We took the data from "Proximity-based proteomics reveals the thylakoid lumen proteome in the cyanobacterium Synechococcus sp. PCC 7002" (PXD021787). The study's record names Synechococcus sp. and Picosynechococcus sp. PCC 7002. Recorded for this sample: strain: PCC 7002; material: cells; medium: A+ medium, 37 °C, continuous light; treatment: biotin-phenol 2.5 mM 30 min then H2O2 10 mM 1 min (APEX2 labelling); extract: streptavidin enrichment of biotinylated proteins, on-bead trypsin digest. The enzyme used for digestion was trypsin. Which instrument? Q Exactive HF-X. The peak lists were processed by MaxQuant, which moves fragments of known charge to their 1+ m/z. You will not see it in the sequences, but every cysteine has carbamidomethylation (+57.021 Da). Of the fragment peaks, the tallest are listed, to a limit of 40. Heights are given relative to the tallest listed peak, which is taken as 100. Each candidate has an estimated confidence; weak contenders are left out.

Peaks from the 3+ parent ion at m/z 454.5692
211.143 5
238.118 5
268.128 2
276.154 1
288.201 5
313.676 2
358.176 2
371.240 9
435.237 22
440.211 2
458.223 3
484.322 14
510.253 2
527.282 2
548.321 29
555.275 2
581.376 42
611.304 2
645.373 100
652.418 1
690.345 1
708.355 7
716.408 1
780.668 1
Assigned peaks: {"y2 +EK": 276.154, "y4 +SF": 510.253, "y5 +T": 611.304, "y6 +P": 708.355, "b4": 458.223, "b5 +P": 555.275, "y6-H2O": 690.345, "b4-H2O": 440.211, "a5": 527.282}
Proposed peptide: VDKDPVPTSFEK
Match confidence: 90%
Molecular formula: C61H96N14O21
Theoretical neutral mass: 1360.6874 Da
Cleavages seen: 6 of 11
From protein: Photosystem I P700 chlorophyll a apoprotein A1 (psaA, P17154)
Precursor neutral mass: 1360.686 Da
Order taken from the database: V1-D4, S9-F10, E11-K12